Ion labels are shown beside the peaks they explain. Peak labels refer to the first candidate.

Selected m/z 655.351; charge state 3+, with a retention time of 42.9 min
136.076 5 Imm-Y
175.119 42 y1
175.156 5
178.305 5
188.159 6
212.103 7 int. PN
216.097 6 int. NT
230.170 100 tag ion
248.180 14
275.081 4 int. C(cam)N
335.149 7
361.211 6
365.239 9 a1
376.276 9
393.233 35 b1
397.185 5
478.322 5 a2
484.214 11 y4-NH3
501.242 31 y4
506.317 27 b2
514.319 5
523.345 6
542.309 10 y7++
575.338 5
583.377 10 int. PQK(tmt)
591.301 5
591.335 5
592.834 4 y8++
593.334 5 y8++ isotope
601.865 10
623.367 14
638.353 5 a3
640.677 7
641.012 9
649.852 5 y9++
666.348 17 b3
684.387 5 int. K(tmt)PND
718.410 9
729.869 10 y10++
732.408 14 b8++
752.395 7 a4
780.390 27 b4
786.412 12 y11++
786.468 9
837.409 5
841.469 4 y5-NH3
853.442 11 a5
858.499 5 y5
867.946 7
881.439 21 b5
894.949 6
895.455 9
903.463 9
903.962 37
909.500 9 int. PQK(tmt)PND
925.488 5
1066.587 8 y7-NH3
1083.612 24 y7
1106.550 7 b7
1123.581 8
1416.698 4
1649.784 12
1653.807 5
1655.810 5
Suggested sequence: (tmt)-YLC(cam)NTPQK(tmt)PNDR (confidence 99%)
PTMs: a TMT 6/10/11-plex tag on the N-terminus, carbamidomethylation on C3 and a TMT 6/10/11-plex tag on K8; Chemical formula: C79[13C]8H140N22[15N]2O25S; Monoisotopic mass: 1963.0351 Da; Share of listed intensity explained: 67%; Bonds covered: 8 of 11; Measured neutral mass: 1963.031 Da

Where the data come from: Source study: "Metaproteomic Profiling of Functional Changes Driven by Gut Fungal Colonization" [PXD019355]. Material from Mus musculus was analysed. Conditions of this sample: material: jejunal tissue. Digestion of the proteins employed trypsin. Tandem mass spectra were obtained on Orbitrap Fusion Lumos by means of HCD fragmentation.